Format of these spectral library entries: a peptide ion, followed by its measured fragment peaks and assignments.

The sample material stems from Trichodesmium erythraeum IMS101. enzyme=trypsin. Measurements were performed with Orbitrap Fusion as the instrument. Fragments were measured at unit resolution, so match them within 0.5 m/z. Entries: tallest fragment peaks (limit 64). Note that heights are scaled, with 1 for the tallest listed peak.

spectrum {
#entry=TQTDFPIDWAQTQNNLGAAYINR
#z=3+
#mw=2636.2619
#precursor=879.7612
# Peak m/z	intensity	label
158.11	0.206	y1-NH3+
175.12	0.167	y1+
183.15	0.245
226.06	0.363
230.12	0.359	b2+
244.10	0.283
301.12	0.367
326.14	0.318
329.10	0.179
341.09	0.610
342.28	0.273
371.10	0.175
372.12	0.373
426.13	0.234
428.21	0.172	b4-H2O+
443.13	0.171
446.21	0.205	b4+
454.16	0.193
458.21	0.173
471.18	0.187
488.24	0.232
526.27	0.170
548.17	0.210
563.11	0.178
565.28	0.298	y4+
566.30	0.276
567.27	0.292
582.22	0.190
583.27	0.214
598.40	0.169
636.28	0.345	y5+
643.23	0.198
685.21	0.170
707.38	0.276	y6+
711.36	0.193
717.52	0.183
764.42	1.000	y7+
765.38	0.300	y7+ 13C
775.96	0.181
801.83	0.348
815.41	0.512
823.91	0.251	b14++
830.27	0.232
833.46	0.406
853.96	0.187
863.86	0.444
871.67	0.225
877.52	0.322	y8+
883.35	0.225
912.77	0.295
918.57	0.198
978.44	0.183
979.37	0.211
984.40	0.362
991.49	0.284	y9+
1002.16	0.203
1023.49	0.168	y18++
1050.44	0.174
1053.00	0.196
1088.51	0.175	y10-NH3+
1097.52	0.196
1105.49	0.223	y10+
1110.46	0.273
1233.60	0.187	y11+
}
Posterior probability: 99%

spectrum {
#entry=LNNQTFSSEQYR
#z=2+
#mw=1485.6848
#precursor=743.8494
# Peak m/z	intensity	label
128.89	0.188
171.09	0.215
228.17	0.223	b2+
233.07	0.211
243.06	0.193
300.13	0.321
310.09	0.263
316.10	0.189
338.20	0.214	y2+
357.24	0.327
359.24	0.244
361.02	0.217
423.03	0.199
430.68	0.179
435.27	0.197
439.14	0.246
453.35	0.205	b4-NH3+
481.14	0.211
492.83	0.228
499.11	0.181
519.37	0.186
543.30	0.179	a5+
544.21	0.193
552.22	0.331
555.73	0.163
557.98	0.211
560.17	0.182
562.31	0.253
571.29	0.172	b5+
577.24	0.223	y4-H2O+
581.21	0.163
586.38	0.363
595.24	0.201	y4+
633.15	0.169
658.20	0.288
682.36	0.307	y5+
708.63	0.181
758.50	0.223
769.37	1.000	y6+
770.41	0.477	y6+ 13C
775.62	0.176
788.50	0.343
790.01	0.243
790.42	0.170
792.44	0.172
810.40	0.172
827.40	0.281
867.42	0.295
869.50	0.187
897.43	0.603
898.35	0.474
899.44	0.243
916.42	0.291	y7+
917.46	0.219	y7+ 13C
982.60	0.219
999.50	0.227	y8-H2O+
1010.61	0.208
1011.46	0.303
1017.45	0.561	y8+
1018.53	0.604
1049.36	0.192
1081.49	0.237
1139.67	0.229
1146.50	0.180
}
Posterior probability: 99%

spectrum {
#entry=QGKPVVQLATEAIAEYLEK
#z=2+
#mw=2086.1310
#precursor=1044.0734
# Peak m/z	intensity	label
129.19	0.975
147.13	0.723	y1+
159.10	0.440
169.08	0.516	b2-NH3+
171.15	0.421
185.04	0.420
187.14	0.475
197.13	0.520
201.08	0.653
213.13	0.453
227.12	0.432
258.17	0.668
276.09	0.538	y2+
296.15	1.000	b3-H2O+
297.14	0.539
300.19	0.503
330.15	0.501
339.17	0.419
389.23	0.644	y3+
413.19	0.430
421.22	0.581
424.24	0.921
425.18	0.460
431.09	0.435
440.27	0.620
474.23	0.515
486.25	0.458
510.25	0.713	b5+
524.31	0.452
529.20	0.462
537.23	0.559
552.27	0.820	y4+
564.30	0.422
581.23	0.538
591.25	0.546
597.22	0.624
607.29	0.544
609.38	0.601	b6+
611.82	0.448
612.37	0.501
615.25	0.544
625.34	0.456
649.26	0.438
661.31	0.716
710.28	0.451
714.45	0.438
752.45	0.724	y6+
759.50	0.494
762.36	0.421
779.33	0.471
781.24	0.432
799.34	0.500
865.45	0.443	y7+
893.51	0.456
909.41	0.494
910.45	0.448
936.46	0.728	y8+
973.21	0.518
994.55	0.479
1036.03	0.492
1040.11	0.907
1167.56	0.432
1181.57	0.479
1351.68	0.557
}
Posterior probability: 99%

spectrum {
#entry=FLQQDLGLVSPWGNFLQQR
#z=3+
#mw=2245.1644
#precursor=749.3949
# Peak m/z	intensity	label
157.11	0.087	y1-H2O+
159.08	0.156	immonium W
175.12	0.179	y1+
233.08	0.150	a2+
242.16	0.090
256.17	0.142
257.09	0.110
283.12	0.095
284.17	0.221
288.24	0.088
303.22	0.102	y2+
353.14	0.109
354.16	0.094
355.17	0.093
371.13	0.091	b3-H2O+
397.24	0.086
411.22	0.087
414.19	0.092	y3-NH3+
431.28	0.250	y3+
432.22	0.104
468.21	0.110
485.18	0.086
516.25	0.101
517.28	0.085
525.23	0.147
526.23	0.090
542.25	0.107	b10-H2O++
544.31	0.310	y4+
545.22	0.136	y4+ 13C
570.15	0.104
573.28	0.206
573.75	0.234	y9++
574.26	0.088
632.22	0.095	b5+
638.26	0.098
655.29	0.101
669.34	0.091
691.33	0.256	y5+
692.36	0.196
701.35	0.095
726.91	0.155
727.83	0.110
759.33	0.141
802.41	0.237	b7+
803.40	0.131	b7+ 13C
805.42	0.368	y6+
806.40	0.168	y6+ 13C
828.32	0.104
846.41	0.155
862.43	1.000	y7+
863.44	0.663	y7+ 13C
864.44	0.122
906.36	0.102
915.38	0.104	b8+
917.53	0.087
1048.48	0.464	y8+
1049.49	0.388	y8+ 13C
1050.50	0.108
1145.52	0.600	y9+
1146.55	0.524	y9+ 13C
1147.52	0.192
1232.54	0.218	y10+
1233.53	0.237
1458.75	0.087
}
Posterior probability: 99%

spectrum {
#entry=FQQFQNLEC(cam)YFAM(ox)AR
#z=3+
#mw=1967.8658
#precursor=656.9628
# Peak m/z	intensity	label
129.15	0.138
136.07	0.523	immonium Y
165.10	0.132
171.14	0.135
175.17	0.218	y1+
183.23	0.114
197.13	0.126	y3++
215.16	0.155
229.20	0.115
259.08	0.114	b2-NH3+
272.03	0.122
276.10	0.494	b2+
277.17	0.137
296.14	0.151
328.11	0.135
329.18	0.113
358.19	0.148
373.18	0.157
386.20	0.114	b3-H2O+
387.15	0.196	b3-NH3+
390.19	0.147
397.18	0.115
400.23	0.297
401.17	0.132
404.16	0.527	b3+
464.25	0.521	y4+
465.23	0.124	y4+ 13C
501.24	0.109
513.22	0.115
530.30	0.108
534.17	0.136
547.27	0.580
548.25	0.161
551.26	0.245	b4+
552.19	0.150
577.35	0.138
587.31	0.131
603.28	0.114
611.31	0.714	y5+
612.24	0.211	y5+ 13C
614.25	0.141
628.27	0.111
679.32	0.146	b5+
710.30	0.632	y11++
711.33	0.279
753.33	0.150	b11++
774.35	0.431	y6+
775.33	0.257
776.32	0.335	b6-NH3+
777.34	0.130	b6-NH3+ 13C
793.34	0.208	b6+
794.28	0.140
799.37	0.108
837.35	0.114
870.36	1.000
871.38	0.343
872.34	0.190
877.41	0.113
884.38	0.121
934.35	0.302	y7+
935.36	0.268
981.38	0.120
999.40	0.408
1000.43	0.202
}
Posterior probability: 99%